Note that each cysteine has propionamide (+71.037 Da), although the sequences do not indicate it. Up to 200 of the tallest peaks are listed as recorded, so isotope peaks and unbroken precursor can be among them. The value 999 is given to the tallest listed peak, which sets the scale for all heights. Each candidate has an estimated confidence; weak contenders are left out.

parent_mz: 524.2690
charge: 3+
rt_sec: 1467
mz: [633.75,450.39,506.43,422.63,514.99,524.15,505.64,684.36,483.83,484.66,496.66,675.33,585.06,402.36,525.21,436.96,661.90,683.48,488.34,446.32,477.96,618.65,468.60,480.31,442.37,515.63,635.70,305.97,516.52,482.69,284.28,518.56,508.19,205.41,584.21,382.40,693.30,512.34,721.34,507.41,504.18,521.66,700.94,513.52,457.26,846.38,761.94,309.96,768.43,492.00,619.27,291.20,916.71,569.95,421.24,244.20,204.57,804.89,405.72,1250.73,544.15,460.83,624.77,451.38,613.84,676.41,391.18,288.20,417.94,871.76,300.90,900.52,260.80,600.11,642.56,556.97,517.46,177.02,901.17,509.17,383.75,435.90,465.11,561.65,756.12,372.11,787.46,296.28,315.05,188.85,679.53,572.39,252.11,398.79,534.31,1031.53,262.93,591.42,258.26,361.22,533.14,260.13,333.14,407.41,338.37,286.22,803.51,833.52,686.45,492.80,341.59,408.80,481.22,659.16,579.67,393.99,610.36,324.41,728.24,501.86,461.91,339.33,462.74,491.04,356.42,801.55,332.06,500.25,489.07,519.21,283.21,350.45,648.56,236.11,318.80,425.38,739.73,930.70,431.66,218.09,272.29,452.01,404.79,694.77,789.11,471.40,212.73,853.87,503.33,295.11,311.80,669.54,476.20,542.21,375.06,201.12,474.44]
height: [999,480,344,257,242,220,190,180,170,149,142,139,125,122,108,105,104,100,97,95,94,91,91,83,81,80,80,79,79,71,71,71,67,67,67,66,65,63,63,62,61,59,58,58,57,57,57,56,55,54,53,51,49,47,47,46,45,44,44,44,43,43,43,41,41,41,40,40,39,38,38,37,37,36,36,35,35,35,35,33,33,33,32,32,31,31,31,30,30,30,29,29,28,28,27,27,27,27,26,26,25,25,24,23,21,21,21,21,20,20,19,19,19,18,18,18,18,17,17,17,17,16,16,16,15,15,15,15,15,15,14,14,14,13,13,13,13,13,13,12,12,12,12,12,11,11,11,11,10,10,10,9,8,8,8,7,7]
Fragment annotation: 402.36 y3, 618.65 y5, 675.33 y6, 803.51 y7, 1031.53 y9, 585.06 y10^2, 633.75 y11^2, 422.63 y11^3, 684.36 y12^2, 505.64 y13^3, 768.43 b7, 450.39 y12-H2O^3, 676.41 y6 13C
Sequence: GFTPHVEQGDTVKR [0.99]
Modifications: none
Calculated mass: 1569.7900 Da
Bond coverage: 9 of 13
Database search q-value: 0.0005
Species: Eubacterium maltosivorans
Observed mass: 1569.785 Da

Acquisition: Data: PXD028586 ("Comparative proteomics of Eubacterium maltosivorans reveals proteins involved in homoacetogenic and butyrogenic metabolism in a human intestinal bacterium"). The sample was obtained from Eubacterium maltosivorans. Eubacterium maltosivorans, a human intestinal acetogen, was grown on lactate plus acetate, on H2/CO2, or on glucose to find proteins involved in lactate use and in the Wood-Ljungdahl pathway. Cell proteomes from each growth condition (three biological replicates each) were compared. Cells harvested at late exponential phase; in-stage-tip preparation with DTT reduction, acrylamide alkylation, on-tip trypsin digestion on C18 membranes; nanoLC-MS/MS on an LTQ-Orbitrap XL. Recorded for this sample: material: cells; time: late exponential phase. Digestion enzyme: trypsin. The technique used to fragment the peptides was CID. Expect fragment mass errors of up to 0.5 m/z.